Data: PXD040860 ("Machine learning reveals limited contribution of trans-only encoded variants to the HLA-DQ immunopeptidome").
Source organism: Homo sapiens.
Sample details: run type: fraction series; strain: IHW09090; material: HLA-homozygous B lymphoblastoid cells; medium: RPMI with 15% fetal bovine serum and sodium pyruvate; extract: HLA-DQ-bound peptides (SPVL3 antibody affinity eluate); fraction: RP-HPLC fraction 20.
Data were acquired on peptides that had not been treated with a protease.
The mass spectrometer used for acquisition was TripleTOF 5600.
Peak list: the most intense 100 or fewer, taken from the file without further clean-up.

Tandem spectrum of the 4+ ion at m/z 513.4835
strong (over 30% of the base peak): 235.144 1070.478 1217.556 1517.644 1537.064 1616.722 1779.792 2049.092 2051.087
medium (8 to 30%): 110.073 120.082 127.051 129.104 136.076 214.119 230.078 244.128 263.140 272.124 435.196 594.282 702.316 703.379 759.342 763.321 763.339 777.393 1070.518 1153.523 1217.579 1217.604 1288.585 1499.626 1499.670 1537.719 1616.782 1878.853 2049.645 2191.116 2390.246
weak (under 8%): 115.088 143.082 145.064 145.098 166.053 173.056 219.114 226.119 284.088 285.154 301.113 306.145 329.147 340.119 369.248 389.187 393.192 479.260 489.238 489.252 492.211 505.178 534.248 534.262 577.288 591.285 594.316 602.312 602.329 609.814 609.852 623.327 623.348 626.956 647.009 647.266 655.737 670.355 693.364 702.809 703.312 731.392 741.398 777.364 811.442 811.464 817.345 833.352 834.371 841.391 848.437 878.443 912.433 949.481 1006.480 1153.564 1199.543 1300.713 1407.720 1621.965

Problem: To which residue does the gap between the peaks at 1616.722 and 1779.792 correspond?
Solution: The gap comes to 163.070. The residue that fits is tyrosine (Y), residue mass 163.063.

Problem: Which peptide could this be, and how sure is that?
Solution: GDVYVNDAFGTAHRAHSSM(+15.99), probability 99%

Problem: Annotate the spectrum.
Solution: 166.053 y1, 340.119 y3, 1070.478 y10, 1217.556 y11, 1288.585 y12, 702.316 y13 2+, 1517.644 y14, 759.342 y14 2+, 1616.722 y15, 1779.792 y16, 1878.853 y17, 626.956 y17 3+, 173.056 b2, 272.124 b3, 534.262 b5, 763.321 b7, 834.371 b8, 1006.480 y10-CH4SO, 1199.543 y11-H2O, 1499.626 y14-H2O, 817.345 b8-NH3, 244.128 a3, 301.113 internal NDA, 306.145 internal FGT, 329.147 internal VND, 492.211 internal YVND, 110.073 immonium H, 120.082 immonium F, 136.076 immonium Y

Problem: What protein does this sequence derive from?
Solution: Phosphoglycerate kinase 1 (PGK1, P00558), residues 158 to 176 (not unique: other genes encoding it, 1).

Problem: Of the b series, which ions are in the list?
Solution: b2, b3, b5, b7 and b8.

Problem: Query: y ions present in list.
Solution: y1, y3, y10, y11, y12, y13, y14, y15, y16 and y17.